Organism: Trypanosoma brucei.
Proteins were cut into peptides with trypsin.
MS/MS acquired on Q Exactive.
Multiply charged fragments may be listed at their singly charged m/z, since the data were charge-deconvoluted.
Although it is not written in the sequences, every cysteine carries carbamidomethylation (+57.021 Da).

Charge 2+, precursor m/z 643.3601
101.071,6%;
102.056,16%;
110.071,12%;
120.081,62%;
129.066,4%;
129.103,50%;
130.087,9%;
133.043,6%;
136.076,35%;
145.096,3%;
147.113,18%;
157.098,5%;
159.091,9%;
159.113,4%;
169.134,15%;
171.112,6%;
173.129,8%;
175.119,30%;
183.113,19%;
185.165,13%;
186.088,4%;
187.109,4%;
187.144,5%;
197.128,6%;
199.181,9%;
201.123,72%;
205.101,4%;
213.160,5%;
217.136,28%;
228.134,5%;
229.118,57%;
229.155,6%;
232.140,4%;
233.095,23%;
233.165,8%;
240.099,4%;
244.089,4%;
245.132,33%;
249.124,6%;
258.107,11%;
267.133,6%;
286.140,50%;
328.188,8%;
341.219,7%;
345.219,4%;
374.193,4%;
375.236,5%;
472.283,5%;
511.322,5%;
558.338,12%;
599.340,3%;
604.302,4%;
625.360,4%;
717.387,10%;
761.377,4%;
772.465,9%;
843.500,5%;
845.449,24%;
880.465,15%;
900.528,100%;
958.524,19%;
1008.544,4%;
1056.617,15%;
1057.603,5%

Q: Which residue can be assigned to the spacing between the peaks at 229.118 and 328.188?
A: Gap 99.070: valine (V), residue mass 99.068.

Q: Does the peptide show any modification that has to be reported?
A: No modifications to list.

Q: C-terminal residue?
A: Arginine, symbol R.

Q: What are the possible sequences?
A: {"DLVIQINDLSR": 0.99}

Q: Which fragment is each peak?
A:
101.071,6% immonium Q;
102.056,16% none;
110.071,12% none;
120.081,62% none;
129.066,4% none;
129.103,50% none;
130.087,9% none;
133.043,6% none;
136.076,35% none;
145.096,3% none;
147.113,18% none;
157.098,5% none;
159.091,9% none;
159.113,4% none;
169.134,15% none;
171.112,6% none;
173.129,8% none;
175.119,30% y1;
183.113,19% none;
185.165,13% none;
186.088,4% none;
187.109,4% none;
187.144,5% none;
197.128,6% none;
199.181,9% none;
201.123,72% a2;
205.101,4% none;
213.160,5% none;
217.136,28% none;
228.134,5% none;
229.118,57% b2;
229.155,6% none;
232.140,4% none;
233.095,23% none;
233.165,8% none;
240.099,4% none;
244.089,4% none;
245.132,33% none;
249.124,6% none;
258.107,11% none;
267.133,6% none;
286.140,50% none;
328.188,8% b3;
341.219,7% internal VIQ;
345.219,4% none;
374.193,4% none;
375.236,5% y3;
472.283,5% none;
511.322,5% none;
558.338,12% none;
599.340,3% none;
604.302,4% y5;
625.360,4% none;
717.387,10% y6;
761.377,4% none;
772.465,9% none;
843.500,5% none;
845.449,24% y7;
880.465,15% none;
900.528,100% none;
958.524,19% y8;
1008.544,4% none;
1056.617,15% none;
1057.603,5% y9

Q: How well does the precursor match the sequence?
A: Theory gives m/z 643.3592; the error is then +1.5 ppm.

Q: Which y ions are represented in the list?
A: y1, y3, y5, y6, y7, y8 and y9.